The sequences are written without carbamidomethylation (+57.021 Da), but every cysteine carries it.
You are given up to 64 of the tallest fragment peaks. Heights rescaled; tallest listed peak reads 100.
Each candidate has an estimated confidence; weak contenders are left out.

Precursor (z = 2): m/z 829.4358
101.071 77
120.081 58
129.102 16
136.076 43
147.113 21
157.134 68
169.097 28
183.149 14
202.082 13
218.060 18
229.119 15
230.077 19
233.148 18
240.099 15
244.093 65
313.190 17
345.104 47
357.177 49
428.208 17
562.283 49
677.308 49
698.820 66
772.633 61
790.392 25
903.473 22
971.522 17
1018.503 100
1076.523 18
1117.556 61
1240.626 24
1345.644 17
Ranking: {"ALQDLVDLLDTGQEK": "firm, 99%"}
Modifications: none
Formula: C71H120N18O27
Error: +0.0 ppm
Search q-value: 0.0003
Residues the ladder does not order: A1-Q3, L5-V6, T11-E14
Peak identities:
101.071 77 Q immonium
120.081 58 unassigned
129.102 16 y1-H2O
136.076 43 unassigned
147.113 21 y1
157.134 68 a2
169.097 28 unassigned
183.149 14 unassigned
202.082 13 unassigned
218.060 18 unassigned
229.119 15 unassigned
230.077 19 unassigned
233.148 18 unassigned
240.099 15 unassigned
244.093 65 unassigned
313.190 17 b3
345.104 47 unassigned
357.177 49 internal LQD
428.208 17 b4
562.283 49 y5
677.308 49 y6
698.820 66 unassigned
772.633 61 unassigned
790.392 25 y7
903.473 22 y8
971.522 17 unassigned
1018.503 100 y9
1076.523 18 unassigned
1117.556 61 unassigned
1240.626 24 unassigned
1345.644 17 unassigned

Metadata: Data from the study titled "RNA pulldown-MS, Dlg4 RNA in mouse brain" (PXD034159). The sample was taken from Mus musculus. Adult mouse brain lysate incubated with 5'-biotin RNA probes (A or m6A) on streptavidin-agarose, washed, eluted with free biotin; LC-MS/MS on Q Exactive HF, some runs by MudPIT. Recorded for this sample: material: brain lysate; extract: RNA pulldown eluate (biotin elution). enzyme=trypsin. For these measurements the instrument was Q Exactive HF.